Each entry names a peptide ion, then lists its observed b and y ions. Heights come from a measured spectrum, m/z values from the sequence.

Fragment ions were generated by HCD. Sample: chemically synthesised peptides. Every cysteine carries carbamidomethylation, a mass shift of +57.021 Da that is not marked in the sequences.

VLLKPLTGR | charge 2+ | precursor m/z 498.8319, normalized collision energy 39
175.1190	70	y1
213.1598	260	b2
232.1404	20	y2
272.1661	40	y5²⁺
333.1881	40	y3
336.2136	50	y6²⁺
446.2722	50	y4
449.2976	10	y8²⁺
543.3250	999	y5
671.4199	190	y6
784.5040	230	y7
897.5880	20	y8

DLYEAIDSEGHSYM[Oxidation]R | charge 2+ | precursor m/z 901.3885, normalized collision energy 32
175.1190	209	y1
229.1183	999	b2
322.1544	88	y2
392.1816	779	b3
485.2177	132	y3
491.7060	77	y8²⁺
521.2242	692	b4
549.2195	132	y9²⁺
572.2497	351	y4
592.2613	823	b5
605.7615	187	y10²⁺
641.2800	274	y11²⁺
705.3454	110	b6
705.8013	187	y12²⁺
709.3086	154	y5
766.3301	373	y6
787.3330	241	y13²⁺
820.3723	33	b7
843.8751	66	y14²⁺
895.3727	176	y7
982.4047	549	y8
1097.4316	944	y9
1210.5157	516	y10
1230.5273	55	b11
1281.5529	461	y11
1317.5593	55	b12
1410.5955	220	y12
1480.6227	22	b13
1573.6587	55	y13

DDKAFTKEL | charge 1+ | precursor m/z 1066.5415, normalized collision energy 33
231.0612	60	b2
359.1561	270	b3
389.2395	340	y3
430.1932	999	b4
490.2871	310	y4
577.2617	719	b5
637.3555	300	y5
678.3093	440	b6
708.3926	170	y6
806.4043	410	b7
836.4876	270	y7
935.4469	410	b8
951.5146	110	y8

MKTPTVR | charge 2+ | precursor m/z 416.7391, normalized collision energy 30
175.1190	230	y1
236.6475	50	y4²⁺
260.1427	330	b2
351.2189	60	y6²⁺
361.1904	180	b3
375.2350	90	y3
472.2878	929	y4
573.3355	999	y5
658.3593	10	b6
701.4304	190	y6

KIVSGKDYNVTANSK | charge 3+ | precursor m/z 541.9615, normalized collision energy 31
147.1128	125	y1
234.1448	94	y2
242.1863	94	b2
341.2547	62	b3
348.1878	62	y3
419.2249	125	y4
446.2504	31	b8²⁺
520.2725	437	y5
570.2882	31	y10²⁺
598.7990	125	y11²⁺
619.3409	156	y6
642.3149	500	y12²⁺
691.8492	999	y13²⁺
733.3839	125	y7
739.3859	62	b14²⁺
748.3912	406	y14²⁺
896.4472	62	y8
1011.4742	94	y9
1283.6227	62	y12

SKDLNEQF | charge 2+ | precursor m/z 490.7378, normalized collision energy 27
166.0863	999	y1
216.1343	240	b2
294.1448	180	y2
331.1612	100	b3
344.1690	210	b6²⁺
444.2453	220	b4
558.2882	180	b5
687.3308	320	b6
815.3893	460	b7

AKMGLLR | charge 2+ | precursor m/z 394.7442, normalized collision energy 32
175.1190	110	y1
200.1394	110	b2
288.2030	20	y2
331.1798	40	b3
359.2256	70	y6²⁺
401.2871	20	y3
458.3085	370	y4
589.3490	999	y5
717.4440	20	y6

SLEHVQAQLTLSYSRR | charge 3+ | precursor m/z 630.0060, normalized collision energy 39
175.1190	739	y1
201.1234	400	b2
330.1660	30	b3
331.2201	20	y2
334.6774	50	y5²⁺
347.6796	30	b6²⁺
383.1981	60	b7²⁺
391.2194	100	y6²⁺
418.2521	40	y3
441.7432	60	y7²⁺
447.2274	20	b8²⁺
467.2249	370	b4
498.2853	110	y8²⁺
503.7694	20	b9²⁺
554.2933	30	b10²⁺
562.3146	120	y9²⁺
566.2933	180	b5
581.3154	80	y4
597.8331	380	y10²⁺
654.3513	90	b12²⁺
661.8624	909	y11²⁺
668.3475	390	y5
694.3519	200	b6
711.3966	999	y12²⁺
765.3890	210	b7
779.9261	290	y13²⁺
781.4315	100	y6
844.4474	220	y14²⁺
857.4496	20	b15²⁺
882.4792	120	y7
893.4476	100	b8
995.5632	50	y8
1107.5793	50	b10
1123.6218	30	y9
1194.6589	40	y10
1322.7175	40	y11

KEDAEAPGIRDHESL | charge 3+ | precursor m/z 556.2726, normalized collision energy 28
132.1019	500	y1
219.1339	999	y2
373.1718	250	b3
512.2645	750	y9²⁺
547.7831	750	y10²⁺
573.2515	250	b5
644.2886	250	b6
647.8229	500	y12²⁺
660.3206	999	b12²⁺
705.3364	999	y13²⁺
724.8419	999	b13²⁺
768.3578	250	b14²⁺
769.8577	999	y14²⁺
1023.5218	250	y9

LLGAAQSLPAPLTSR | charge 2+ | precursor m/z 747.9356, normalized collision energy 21
227.1754	25	b2
284.1969	25	b3
355.2340	50	b4
363.1987	25	y3
426.2711	75	b5
554.3297	100	b6
573.3355	125	y5
634.8515	75	y13²⁺
641.3617	100	b7
741.4254	999	y7
754.4457	350	b8
854.5094	125	y8
922.5356	50	b10
941.5414	200	y9
1069.6000	125	y10
1140.6372	75	y11
1268.6957	25	y13